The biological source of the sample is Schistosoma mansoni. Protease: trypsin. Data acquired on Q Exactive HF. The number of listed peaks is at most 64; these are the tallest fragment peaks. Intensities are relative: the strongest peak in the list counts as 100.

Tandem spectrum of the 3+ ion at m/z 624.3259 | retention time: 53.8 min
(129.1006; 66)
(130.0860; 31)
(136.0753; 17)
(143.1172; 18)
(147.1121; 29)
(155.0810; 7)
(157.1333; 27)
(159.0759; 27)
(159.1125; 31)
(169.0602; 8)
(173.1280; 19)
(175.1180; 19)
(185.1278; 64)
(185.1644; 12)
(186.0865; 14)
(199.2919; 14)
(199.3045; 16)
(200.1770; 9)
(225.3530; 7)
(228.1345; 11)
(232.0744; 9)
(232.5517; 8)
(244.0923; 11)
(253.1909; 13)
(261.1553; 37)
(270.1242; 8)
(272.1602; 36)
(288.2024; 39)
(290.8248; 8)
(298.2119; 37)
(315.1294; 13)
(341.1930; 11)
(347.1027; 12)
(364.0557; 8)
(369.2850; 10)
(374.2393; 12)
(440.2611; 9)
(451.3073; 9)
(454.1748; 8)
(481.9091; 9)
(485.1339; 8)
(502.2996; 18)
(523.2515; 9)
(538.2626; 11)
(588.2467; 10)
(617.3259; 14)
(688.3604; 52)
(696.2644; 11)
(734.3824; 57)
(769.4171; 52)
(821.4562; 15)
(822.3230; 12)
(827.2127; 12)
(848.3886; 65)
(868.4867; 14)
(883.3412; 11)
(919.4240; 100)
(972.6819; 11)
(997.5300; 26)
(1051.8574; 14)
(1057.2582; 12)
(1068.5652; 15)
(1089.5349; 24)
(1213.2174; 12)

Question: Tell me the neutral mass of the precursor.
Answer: A neutral mass of 1869.956 Da follows from (m/z − 1.00728) × 3.

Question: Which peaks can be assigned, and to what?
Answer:
mz,ion
147.1121,y1 +K
261.1553,y2 +N
374.2393,y3 +L
502.2996,y4 +Q
617.3259,y5 +D
688.3604,y6 +A
848.3886,y7 +C(cam)
919.4240,y8 +A
1089.5349,y10 +GL
185.1278,b2 +IA
298.2119,b3 +I
129.1006,y1-H2O
130.0860,y1-NH3
821.4562,b10-H2O
157.1333,a2
315.1294,int(ADQ)
347.1027,int(C(cam)AD)

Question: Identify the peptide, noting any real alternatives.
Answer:
  IAIVGSGPSGLAC(cam)ADQLNK | high

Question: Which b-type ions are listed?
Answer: b2 and b3.

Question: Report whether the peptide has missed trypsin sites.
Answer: Missed sites: 0.

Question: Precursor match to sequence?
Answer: The error is -3.2 ppm, given a calculated m/z of 624.3279.